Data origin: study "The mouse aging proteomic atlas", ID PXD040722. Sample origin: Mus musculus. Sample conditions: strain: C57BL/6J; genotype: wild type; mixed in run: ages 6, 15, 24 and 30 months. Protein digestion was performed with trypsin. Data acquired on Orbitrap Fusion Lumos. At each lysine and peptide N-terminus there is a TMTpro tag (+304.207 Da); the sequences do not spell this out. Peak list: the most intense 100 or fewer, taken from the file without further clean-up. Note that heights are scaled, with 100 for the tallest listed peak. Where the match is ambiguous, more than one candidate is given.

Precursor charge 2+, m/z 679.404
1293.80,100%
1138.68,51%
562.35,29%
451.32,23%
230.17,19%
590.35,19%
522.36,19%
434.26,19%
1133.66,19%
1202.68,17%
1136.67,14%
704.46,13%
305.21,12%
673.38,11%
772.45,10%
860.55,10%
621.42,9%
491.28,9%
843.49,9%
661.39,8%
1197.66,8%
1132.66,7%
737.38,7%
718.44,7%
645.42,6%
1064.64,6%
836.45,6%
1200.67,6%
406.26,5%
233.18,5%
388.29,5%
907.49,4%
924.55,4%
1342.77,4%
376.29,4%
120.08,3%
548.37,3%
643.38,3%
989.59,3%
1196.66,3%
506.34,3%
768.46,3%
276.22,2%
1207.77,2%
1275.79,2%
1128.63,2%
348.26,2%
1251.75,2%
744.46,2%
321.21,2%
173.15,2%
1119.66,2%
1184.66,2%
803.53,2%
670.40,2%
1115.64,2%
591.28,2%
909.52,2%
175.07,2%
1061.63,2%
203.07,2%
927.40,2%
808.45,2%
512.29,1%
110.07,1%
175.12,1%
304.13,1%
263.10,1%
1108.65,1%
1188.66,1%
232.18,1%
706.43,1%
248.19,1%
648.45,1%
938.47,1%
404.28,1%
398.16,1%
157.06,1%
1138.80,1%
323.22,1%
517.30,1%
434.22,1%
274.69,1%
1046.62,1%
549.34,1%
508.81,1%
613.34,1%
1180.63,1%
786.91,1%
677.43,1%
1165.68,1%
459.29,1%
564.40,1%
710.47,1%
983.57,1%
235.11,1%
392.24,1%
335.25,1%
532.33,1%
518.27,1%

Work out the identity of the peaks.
[(304.13, "internal-GVM[Oxidation]"), (305.21, "tag ion"), (406.26, "a1"), (434.26, "b1"), (451.32, "y1"), (491.28, "b2"), (522.36, "y2"), (562.35, "a3"), (590.35, "b3"), (621.42, "y3"), (670.40, "precursor-18^2"), (673.38, "b4-64"), (704.46, "y4-64"), (737.38, "b4"), (768.46, "y4"), (772.45, "b5-64"), (803.53, "y5-64"), (808.45, "a5"), (836.45, "b5"), (843.49, "b6-64"), (860.55, "y6-64"), (907.49, "b6"), (924.55, "y6")]

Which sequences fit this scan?
1) EGVM[Oxidation]VAK - 0.99

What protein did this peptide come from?
Plectin (Plec, Q9QXS1), residues 22 to 28 (other genes whose proteins hold it: 2).

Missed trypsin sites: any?
Missed sites: 0.

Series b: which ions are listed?
b1, b2, b3, b4, b5 and b6.